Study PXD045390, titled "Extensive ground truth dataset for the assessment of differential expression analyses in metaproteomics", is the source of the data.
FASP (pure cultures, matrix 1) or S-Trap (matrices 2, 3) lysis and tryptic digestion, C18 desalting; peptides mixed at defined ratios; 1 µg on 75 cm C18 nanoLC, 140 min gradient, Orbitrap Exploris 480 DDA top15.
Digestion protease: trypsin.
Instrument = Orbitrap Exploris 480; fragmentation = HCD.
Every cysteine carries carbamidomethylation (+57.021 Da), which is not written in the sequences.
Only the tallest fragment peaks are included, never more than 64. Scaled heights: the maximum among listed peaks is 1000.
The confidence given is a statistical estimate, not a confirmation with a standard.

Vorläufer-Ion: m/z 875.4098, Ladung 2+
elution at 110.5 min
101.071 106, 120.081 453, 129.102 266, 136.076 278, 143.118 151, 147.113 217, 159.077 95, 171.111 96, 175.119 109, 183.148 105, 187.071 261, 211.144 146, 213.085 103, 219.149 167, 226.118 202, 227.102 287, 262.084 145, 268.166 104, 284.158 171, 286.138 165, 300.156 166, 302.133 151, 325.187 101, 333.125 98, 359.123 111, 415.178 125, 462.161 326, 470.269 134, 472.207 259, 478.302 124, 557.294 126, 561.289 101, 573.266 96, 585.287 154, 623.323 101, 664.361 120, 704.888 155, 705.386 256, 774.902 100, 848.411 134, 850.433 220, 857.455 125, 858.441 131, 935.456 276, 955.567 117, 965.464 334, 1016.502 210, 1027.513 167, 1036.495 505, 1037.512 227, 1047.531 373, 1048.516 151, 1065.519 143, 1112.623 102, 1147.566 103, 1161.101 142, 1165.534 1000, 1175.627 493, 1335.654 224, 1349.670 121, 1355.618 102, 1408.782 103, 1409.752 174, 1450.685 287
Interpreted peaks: {"imm. F": 120.081, "y1-H2O": 129.102, "y1": 147.113, "a2": 159.077, "b2": 187.071, "int LDG": 286.138, "b3": 300.156, "int DGEG": 359.123, "b4": 415.178, "b5": 472.207, "y4": 478.302, "a6": 557.294, "b6": 585.287, "y6": 664.361, "y8": 850.433, "y9": 965.464, "y10": 1036.495, "y11": 1165.534, "y13": 1335.654, "y14": 1450.685}
Proposed peptides: {"DALDGIEADGEGEAFLK": 0.50, "DAIDGIEADGEGEAFLK": 0.50}
Observed mass: 1748.805 Da